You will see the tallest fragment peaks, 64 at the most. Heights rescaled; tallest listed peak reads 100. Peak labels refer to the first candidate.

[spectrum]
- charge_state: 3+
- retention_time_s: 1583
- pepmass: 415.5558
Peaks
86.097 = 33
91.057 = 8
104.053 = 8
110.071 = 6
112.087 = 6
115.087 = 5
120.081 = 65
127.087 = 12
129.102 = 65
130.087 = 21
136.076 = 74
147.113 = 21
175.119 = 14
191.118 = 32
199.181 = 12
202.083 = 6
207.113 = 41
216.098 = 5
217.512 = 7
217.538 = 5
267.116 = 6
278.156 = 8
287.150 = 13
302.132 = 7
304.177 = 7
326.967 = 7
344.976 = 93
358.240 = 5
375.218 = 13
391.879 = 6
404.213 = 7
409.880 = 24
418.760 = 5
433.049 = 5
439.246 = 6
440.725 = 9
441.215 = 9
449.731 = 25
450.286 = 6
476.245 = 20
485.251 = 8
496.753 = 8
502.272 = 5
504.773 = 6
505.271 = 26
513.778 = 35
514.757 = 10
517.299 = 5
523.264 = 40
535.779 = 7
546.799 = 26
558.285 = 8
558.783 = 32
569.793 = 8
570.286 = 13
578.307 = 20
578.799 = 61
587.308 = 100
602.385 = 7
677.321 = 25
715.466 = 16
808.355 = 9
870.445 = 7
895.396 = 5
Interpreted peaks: y1 at 147.113, y3 at 450.286, y6 at 870.445, y7 2+ at 513.778, y8 2+ at 587.308, y8 3+ at 391.879, b3 at 375.218, b7 2+ at 476.245, y1-H2O at 129.102, y1-NH3 at 130.087, y7-H2O 2+ at 504.773, y7-NH3 2+ at 505.271, y8-H2O 2+ at 578.307, y8-NH3 2+ at 578.799, a2 at 191.118, precursor-NH3 3+ at 409.880, internal FR at 304.177, immonium R-NH3 at 112.087, immonium F at 120.081, immonium Y at 136.076
Peptide candidates:
1. AFRYQERFK: 0.99
Mods: none; Formula: C58H85N17O14; Error: -0.5 ppm; Matched intensity: 51%; From protein: SPRY domain containing 3 (Spryd3, E9Q9B3); Residues: 39-47; Protein's organism: Mus musculus; Neutral mass: 1243.646 Da; Residues whose order the peaks leave open: Y4-E6

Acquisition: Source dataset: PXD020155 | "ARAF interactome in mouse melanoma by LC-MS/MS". Sample from Mus musculus. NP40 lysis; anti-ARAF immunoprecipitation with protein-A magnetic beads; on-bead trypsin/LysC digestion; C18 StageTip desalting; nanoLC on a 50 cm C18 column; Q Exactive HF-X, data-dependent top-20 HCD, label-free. Sample details: strain: NRAS-mutated mouse melanoma cells; material: cultured melanoma cells; medium: HAM F-12 with 10% fetal bovine serum; extract: anti-ARAF immunoprecipitation, on-bead tryptic digest. Proteolysis was carried out with trypsin. For these measurements the instrument was Q Exactive HF-X and fragmentation was done by HCD.